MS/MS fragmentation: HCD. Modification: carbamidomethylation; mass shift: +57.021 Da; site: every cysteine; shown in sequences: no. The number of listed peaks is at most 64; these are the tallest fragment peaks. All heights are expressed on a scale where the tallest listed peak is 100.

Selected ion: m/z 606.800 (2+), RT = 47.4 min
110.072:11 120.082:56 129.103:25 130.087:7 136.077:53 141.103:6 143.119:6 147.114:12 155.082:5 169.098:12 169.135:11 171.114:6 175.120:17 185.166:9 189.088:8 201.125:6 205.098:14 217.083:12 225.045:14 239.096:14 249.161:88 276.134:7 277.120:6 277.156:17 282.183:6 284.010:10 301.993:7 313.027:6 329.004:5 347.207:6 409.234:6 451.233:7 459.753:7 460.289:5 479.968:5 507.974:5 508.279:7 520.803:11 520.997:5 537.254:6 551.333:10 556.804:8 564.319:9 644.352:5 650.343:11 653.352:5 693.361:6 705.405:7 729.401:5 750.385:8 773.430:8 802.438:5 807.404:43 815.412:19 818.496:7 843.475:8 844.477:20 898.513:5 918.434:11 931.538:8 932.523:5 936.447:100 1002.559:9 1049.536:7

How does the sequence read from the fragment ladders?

Taking the precursor at m/z 606.800 with its charge of 2+, we get a neutral mass of 1211.585 Da.

y series, reading in from the C-terminus, initial value water plus a proton (19.018):
y1 175.120: +156.102 = R
y3 451.233: +276.113 = a mass that would fit E + F
y4 564.319: +113.086 = L/I
y5 693.361: +129.042 = E
y6 750.385: +57.024 = G
y7 807.404: +57.019 = G
y8 936.447: +129.043 = E
y9 1049.536: +113.089 = L/I
Gap from the last y ion to MH+: 163.06 = Y

Sequence with mass gaps: YLEGGEL[276.113]R. I and L are not distinguished.

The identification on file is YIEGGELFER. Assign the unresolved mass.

The gap of 276.113 is FE, calculated 276.111.
The whole peptide comes to 1211.582 Da, against 1211.585 measured.

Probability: 99%
Peak annotations:
y8 936.447
a2 249.161
imm(F) 120.082
imm(Y) 136.077
y7 807.404
b2 277.156
y1 175.120
y8-H2O 918.434
y4 564.319
y6 750.385
y9 1049.536
y3 451.233
int. FE 277.120
y5 693.361